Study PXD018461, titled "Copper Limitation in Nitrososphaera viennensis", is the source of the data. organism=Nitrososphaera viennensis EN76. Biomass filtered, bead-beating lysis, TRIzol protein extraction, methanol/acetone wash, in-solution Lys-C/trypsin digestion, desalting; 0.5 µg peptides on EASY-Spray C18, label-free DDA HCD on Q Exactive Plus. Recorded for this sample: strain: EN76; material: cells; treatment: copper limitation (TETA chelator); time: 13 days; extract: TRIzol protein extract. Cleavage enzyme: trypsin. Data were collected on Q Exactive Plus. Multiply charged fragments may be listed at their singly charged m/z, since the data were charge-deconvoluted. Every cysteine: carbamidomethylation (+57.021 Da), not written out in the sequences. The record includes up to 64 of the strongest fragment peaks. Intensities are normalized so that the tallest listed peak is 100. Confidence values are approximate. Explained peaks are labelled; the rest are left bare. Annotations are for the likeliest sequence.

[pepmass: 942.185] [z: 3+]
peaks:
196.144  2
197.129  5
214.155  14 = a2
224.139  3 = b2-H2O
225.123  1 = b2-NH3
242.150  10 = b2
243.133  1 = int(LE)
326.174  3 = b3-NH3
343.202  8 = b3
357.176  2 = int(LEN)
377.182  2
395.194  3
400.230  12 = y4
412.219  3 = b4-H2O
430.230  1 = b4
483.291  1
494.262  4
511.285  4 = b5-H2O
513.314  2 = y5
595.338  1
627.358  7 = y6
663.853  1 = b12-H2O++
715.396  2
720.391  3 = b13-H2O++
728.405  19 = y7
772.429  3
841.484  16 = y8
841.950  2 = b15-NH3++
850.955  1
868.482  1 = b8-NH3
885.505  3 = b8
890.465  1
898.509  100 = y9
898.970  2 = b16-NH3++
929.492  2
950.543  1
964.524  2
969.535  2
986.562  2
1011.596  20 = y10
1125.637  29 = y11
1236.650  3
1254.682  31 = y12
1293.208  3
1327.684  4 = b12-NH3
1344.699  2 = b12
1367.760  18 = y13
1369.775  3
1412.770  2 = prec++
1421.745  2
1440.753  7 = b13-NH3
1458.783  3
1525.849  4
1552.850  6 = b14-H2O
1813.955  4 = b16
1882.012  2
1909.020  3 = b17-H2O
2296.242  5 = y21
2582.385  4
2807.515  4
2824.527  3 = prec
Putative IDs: {"QLTSVKDLTKDDILENIGLTNLGPAR": 0.99}
Modified residues: none
Formula: C122H210N34O42
Protein's organism: Nitrososphaera viennensis
Stretches of unproven order: Q1-L2, K6-L8, T9-D12, G23-R26